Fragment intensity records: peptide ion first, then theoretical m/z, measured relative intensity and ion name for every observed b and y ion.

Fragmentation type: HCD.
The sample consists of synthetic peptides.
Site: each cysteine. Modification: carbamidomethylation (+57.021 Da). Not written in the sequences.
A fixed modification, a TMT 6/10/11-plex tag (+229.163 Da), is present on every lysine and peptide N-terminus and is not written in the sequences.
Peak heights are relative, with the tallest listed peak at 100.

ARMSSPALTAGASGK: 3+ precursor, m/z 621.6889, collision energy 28
376.28 : 9 <y1>
433.30 : 36 <y2>
465.76 : 18 <b7++>
520.33 : 64 <y3>
522.30 : 55 <b8++>
572.82 : 82 <b9++>
591.37 : 27 <y4>
608.34 : 100 <b10++>
636.85 : 82 <b11++>
648.39 : 91 <y5>
672.37 : 55 <b12++>
715.88 : 27 <b13++>
719.42 : 36 <y6>
820.47 : 18 <y7>

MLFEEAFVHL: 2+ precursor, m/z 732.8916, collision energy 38
269.16 : 100 <y2>
361.21 : 16 <b1>
368.23 : 8 <y3>
474.29 : 18 <b2>
515.30 : 2 <y4>
586.33 : 1 <y5>
621.36 : 15 <b3>
667.34 : 1 <b9++>
750.41 : 21 <b4>
879.45 : 39 <b5>
950.49 : 63 <b6>
1097.55 : 39 <b7>
1196.62 : 12 <b8>

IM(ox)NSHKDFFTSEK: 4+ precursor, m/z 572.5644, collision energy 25
296.68 : 8 <y3++>
347.20 : 8 <y4++>
376.28 : 52 <y1>
395.90 : 27 <b6+++>
414.72 : 8 <b5++>
434.24 : 50 <b7+++>
483.26 : 67 <b8+++>
505.32 : 48 <y2>
532.29 : 100 <b9+++>
532.96 : 35 <y9+++>
565.97 : 48 <b10+++>
592.35 : 83 <y3>
593.34 : 27 <b6++>
594.98 : 15 <b11+++>
604.33 : 8 <b3>
637.99 : 8 <b12+++>
693.40 : 80 <y4>
724.39 : 12 <b8++>
730.41 : 22 <y8++>
797.93 : 22 <b9++>
798.94 : 22 <y9++>
840.47 : 32 <y5>
842.46 : 12 <y10++>
987.53 : 18 <y6>
1102.56 : 12 <y7>

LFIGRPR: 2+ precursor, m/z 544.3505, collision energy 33
175.12 : 26 <y1>
272.17 : 74 <y2>
343.25 : 100 <b1>
373.23 : 7 <y6++>
408.77 : 52 <b5++>
457.29 : 11 <b6++>
490.32 : 52 <b2>
598.38 : 30 <y5>
603.41 : 37 <b3>
660.43 : 15 <b4>
745.45 : 74 <y6>
816.53 : 30 <b5>